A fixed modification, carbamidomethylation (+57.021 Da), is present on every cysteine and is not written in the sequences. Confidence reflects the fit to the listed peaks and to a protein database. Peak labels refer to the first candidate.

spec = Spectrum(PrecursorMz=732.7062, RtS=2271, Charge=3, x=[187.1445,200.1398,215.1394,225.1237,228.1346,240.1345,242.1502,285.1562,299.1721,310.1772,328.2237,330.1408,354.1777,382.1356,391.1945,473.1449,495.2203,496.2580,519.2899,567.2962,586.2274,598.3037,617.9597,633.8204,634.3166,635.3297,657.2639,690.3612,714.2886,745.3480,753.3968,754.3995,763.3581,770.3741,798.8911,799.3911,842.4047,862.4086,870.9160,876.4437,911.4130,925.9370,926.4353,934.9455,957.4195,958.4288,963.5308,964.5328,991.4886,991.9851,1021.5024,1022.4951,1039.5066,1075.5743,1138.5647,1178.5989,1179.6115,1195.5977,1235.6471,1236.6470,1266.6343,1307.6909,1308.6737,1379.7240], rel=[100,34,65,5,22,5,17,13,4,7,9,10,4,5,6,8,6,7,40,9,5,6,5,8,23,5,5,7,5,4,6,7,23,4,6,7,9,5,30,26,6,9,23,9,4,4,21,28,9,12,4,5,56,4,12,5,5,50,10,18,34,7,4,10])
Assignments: 519.2899 -> y4, 634.3166 -> y5 +D, 763.3581 -> y6 +E, 876.4437 -> y7 +L, 1039.5066 -> y8 +Y, 1195.5977 -> y10 +GV, 598.3037 -> y10^2, 1266.6343 -> y11 +A, 633.8204 -> y11^2, 1379.7240 -> y12 +L, 690.3612 -> y12^2, 770.3741 -> y13^2 +C, 798.8911 -> y14^2 +G, 842.4047 -> y15^2 +S, 870.9160 -> y16^2 +G, 934.9455 -> y17^2 +Q, 991.4886 -> y18^2 +L, 215.1394 -> b2 +TL, 328.2237 -> b3 +L, 745.3480 -> y6-H2O, 1021.5024 -> y8-H2O, 862.4086 -> y16-NH3^2, 925.9370 -> y17-H2O^2, 926.4353 -> y17-NH3^2, 187.1445 -> a2, 228.1346 -> int(AGV), 242.1502 -> int(LQ), 299.1721 -> int(LQG), 330.1408 -> int(QGSG), 799.3911 -> y14^2+i, 991.9851 -> y18^2+i
Top hit: TLLQGSGCLAGVYLEDSREK, 99%
Precursor mass error: +3.4 ppm | Intensity explained: 70% | Backbone bonds with an ion: 14 of 19 | Residues the ladder does not order: T1-L2, G11-V12, S17-K20

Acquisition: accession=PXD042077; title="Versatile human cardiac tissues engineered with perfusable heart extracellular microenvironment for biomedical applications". The sample comes from Sus scrofa domesticus. Experimental condition: material: decellularized heart extracellular matrix hydrogel. The peptides come from proteins digested with trypsin. The instrument in this experiment was Q Exactive HF; ions were fragmented by HCD.